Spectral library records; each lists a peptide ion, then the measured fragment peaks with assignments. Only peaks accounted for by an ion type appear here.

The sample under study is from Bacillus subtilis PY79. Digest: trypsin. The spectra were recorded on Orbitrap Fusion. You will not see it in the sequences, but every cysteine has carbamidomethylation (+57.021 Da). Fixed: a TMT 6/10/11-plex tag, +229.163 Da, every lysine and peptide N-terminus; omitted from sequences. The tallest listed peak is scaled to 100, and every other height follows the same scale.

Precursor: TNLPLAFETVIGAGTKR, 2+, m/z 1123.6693
```text
- 120.081 [2] <immonium F>
- 175.119 [10] <y1>
- 211.145 [6] <int(LP)>
- 230.171 [55] <tag ion>
- 282.182 [6] <int(PLA)>
- 303.224 [12] <a1>
- 331.219 [23] <b1>
- 417.268 [18] <a2>
- 427.252 [13] <b2-H2O>
- 428.238 [5] <b2-NH3>
- 445.262 [100] <b2>
- 530.352 [79] <a3>
- 558.347 [57] <b3>
- 655.401 [9] <b4>
- 673.421 [7] <y4-NH3>
- 740.490 [8] <a5>
- 768.484 [19] <b5>
- 801.483 [10] <y6-NH3>
- 818.509 [13] <y6>
- 839.522 [18] <b6>
- 914.566 [12] <y7-NH3>
- 931.590 [15] <y7>
- 986.593 [7] <b7>
- 1030.665 [6] <y8>
- 1115.635 [8] <b8>
- 1131.713 [23] <y9>
- 1216.681 [8] <b9>
- 1260.741 [9] <y10>
- 1407.812 [14] <y11>
- 1478.858 [11] <y12>
- 1688.993 [50] <y14>
```
Est. probability: 99%

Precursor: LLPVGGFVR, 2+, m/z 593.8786
```text
- 112.087 [1] <immonium R-NH3>
- 120.081 [19] <immonium F>
- 175.120 [23] <y1>
- 230.171 [56] <tag ion>
- 254.151 [3] <int(PVG)>
- 257.162 [6] <y2-NH3>
- 262.120 [4] <int(GGF)>
- 274.189 [2] <y2>
- 311.173 [4] <int(PVGG)>
- 315.261 [27] <a1>
- 343.256 [50] <b1>
- 361.189 [4] <int(VGGF)>
- 404.231 [3] <y3-NH3>
- 428.345 [8] <a2>
- 456.341 [43] <b2>
- 458.242 [10] <int(PVGGF)>
- 461.254 [2] <y4-NH3>
- 478.279 [2] <y4>
- 518.275 [4] <y5-NH3>
- 535.301 [7] <y5>
- 553.394 [2] <b3>
- 557.311 [6] <int(PVGGFV)>
- 624.467 [3] <a4>
- 634.370 [5] <y6>
- 652.462 [9] <b4>
- 709.484 [9] <b5>
- 714.396 [14] <y7-NH3>
- 731.423 [66] <y7>
- 738.511 [2] <a6>
- 766.506 [32] <b6>
- 827.483 [4] <y8-NH3>
- 844.507 [35] <y8>
- 885.579 [15] <a7>
- 913.574 [17] <b7>
- 1186.756 [100] <precursor>
```
Est. probability: 99%